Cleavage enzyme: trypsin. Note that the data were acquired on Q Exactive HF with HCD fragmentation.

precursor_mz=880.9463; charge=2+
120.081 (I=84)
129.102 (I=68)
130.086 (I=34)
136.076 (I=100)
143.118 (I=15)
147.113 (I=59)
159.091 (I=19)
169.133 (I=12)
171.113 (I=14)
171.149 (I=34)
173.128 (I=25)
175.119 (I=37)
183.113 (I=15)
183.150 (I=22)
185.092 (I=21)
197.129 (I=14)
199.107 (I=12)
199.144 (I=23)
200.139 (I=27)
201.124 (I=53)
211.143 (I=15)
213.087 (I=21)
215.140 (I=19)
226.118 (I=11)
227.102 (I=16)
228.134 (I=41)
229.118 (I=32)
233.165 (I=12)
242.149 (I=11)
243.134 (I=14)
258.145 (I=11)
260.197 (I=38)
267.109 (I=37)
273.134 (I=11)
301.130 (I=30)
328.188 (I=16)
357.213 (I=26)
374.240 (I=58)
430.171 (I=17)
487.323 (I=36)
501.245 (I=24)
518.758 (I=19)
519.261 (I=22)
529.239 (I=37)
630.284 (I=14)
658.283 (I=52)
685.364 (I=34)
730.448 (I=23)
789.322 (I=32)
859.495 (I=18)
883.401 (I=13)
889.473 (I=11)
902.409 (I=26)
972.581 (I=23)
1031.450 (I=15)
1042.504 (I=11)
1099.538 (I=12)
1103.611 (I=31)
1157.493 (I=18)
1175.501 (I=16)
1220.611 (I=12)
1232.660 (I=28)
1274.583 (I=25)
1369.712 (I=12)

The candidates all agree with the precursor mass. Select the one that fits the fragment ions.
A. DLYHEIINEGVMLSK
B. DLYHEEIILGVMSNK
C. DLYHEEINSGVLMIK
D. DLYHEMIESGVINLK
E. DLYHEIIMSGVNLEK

D fits best. Matched fragment ions of the b and y series: 8 for A, 8 for B, 9 for C, 19 for D and 8 for E.

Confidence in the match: secure
Fragment matches: 147.113: y1; 260.197: y2; 374.240: y3; 487.323: y4; 730.448: y7; 859.495: y8; 972.581: y9; 1103.611: y10; 1232.660: y11; 1369.712: y12; 685.364: y12(2+); 229.118: b2; 529.239: b4; 658.283: b5; 789.322: b6; 902.409: b7; 1031.450: b8; 1175.501: b10; 1274.583: b11; 129.102: y1-18; 130.086: y1-17; 357.213: y3-17; 1157.493: b10-18; 201.124: a2; 501.245: a4; 630.284: a5; 200.139: internal IN-28; 215.140: internal IE-28; 228.134: internal IN; 243.134: internal IE; 267.109: internal HE; 273.134: internal YH-28; 301.130: internal YH; 430.171: internal YHE; 136.076: imm. Y